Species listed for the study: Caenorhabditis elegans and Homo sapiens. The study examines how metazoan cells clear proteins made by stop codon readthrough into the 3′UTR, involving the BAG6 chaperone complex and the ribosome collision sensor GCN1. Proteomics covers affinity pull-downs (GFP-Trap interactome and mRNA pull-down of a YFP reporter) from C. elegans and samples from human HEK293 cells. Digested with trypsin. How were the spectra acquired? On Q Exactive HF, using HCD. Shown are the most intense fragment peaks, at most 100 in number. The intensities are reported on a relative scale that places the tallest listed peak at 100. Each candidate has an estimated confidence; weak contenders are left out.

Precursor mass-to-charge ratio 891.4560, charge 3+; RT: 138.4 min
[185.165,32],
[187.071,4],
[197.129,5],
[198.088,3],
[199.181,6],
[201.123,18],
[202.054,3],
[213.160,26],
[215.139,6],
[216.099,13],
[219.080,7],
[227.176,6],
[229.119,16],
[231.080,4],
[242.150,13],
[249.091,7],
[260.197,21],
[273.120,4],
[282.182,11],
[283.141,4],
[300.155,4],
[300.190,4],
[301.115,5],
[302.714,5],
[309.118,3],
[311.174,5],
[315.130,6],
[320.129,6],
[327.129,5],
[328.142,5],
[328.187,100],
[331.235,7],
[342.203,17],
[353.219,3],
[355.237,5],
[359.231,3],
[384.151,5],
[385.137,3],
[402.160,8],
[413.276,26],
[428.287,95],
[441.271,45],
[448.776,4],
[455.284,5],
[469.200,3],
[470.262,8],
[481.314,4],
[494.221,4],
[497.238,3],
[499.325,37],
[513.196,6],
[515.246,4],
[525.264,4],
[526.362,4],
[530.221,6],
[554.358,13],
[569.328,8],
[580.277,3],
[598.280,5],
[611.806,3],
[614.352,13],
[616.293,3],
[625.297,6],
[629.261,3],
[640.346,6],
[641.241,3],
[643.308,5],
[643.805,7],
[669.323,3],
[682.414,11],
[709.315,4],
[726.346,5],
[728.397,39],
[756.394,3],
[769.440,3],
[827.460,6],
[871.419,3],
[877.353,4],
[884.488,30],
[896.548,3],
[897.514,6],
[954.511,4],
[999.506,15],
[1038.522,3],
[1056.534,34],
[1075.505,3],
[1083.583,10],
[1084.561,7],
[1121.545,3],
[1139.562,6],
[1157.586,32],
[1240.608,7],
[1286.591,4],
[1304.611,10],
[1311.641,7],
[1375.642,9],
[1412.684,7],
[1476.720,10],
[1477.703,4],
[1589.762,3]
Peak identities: 260.197 = y2, 331.235 = y3, 428.287 = y4, 499.325 = y5, 614.352 = y6, 728.397 = y7, 827.460 = y8, 884.488 = y9, 999.506 = y10, 1056.534 = y11, 1157.586 = y12, 1304.611 = y13, 1375.642 = y14, 1476.720 = y15, 1589.762 = y16, 213.160 = b2, 328.187 = b3, 441.271 = b4, 554.358 = b5, 682.414 = b6, 769.440 = b7, 897.514 = b8, 954.511 = b9, 1083.583 = b10, 1038.522 = y11-H2O, 1139.562 = y12-H2O, 1286.591 = y13-H2O, 643.805 = y13-H2O 2+, 185.165 = a2, 300.190 = a3, 413.276 = a4, 526.362 = a5, 187.071 = internal-GE, 197.129 = internal-IT-H2O, 198.088 = internal-QS-H2O, 199.181 = internal-IL-CO, 201.123 = internal-DI-CO, 215.139 = internal-IT, 216.099 = internal-QS, 219.080 = internal-AM[Oxidation], 227.176 = internal-IL, 229.119 = internal-DI, 231.080 = internal-M[Oxidation]T-H2O, 242.150 = internal-LQ, 249.091 = internal-M[Oxidation]T, 273.120 = internal-SQG, 282.182 = internal-PAL, 300.155 = internal-GEI, 301.115 = internal-NDA, 315.130 = internal-QGE, 320.129 = internal-TAM[Oxidation], 342.203 = internal-DIL, 353.219 = internal-APAL, 355.237 = internal-ILQ, 402.160 = internal-SQGE, 470.262 = internal-DILQ
Sequences that fit:
#1 IVDILQSQGEITAM[Oxidation]TGDGVNDAPALK, probability 99%
Elemental formula: C113H190N30O42S; Error: +3.3 ppm; Intensity explained: 81%; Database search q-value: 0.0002; From protein: Calcium-transporting ATPase (sca-1, G5EEK8); Protein positions: 688-713; Species: Caenorhabditis elegans; Observed mass: 2671.346 Da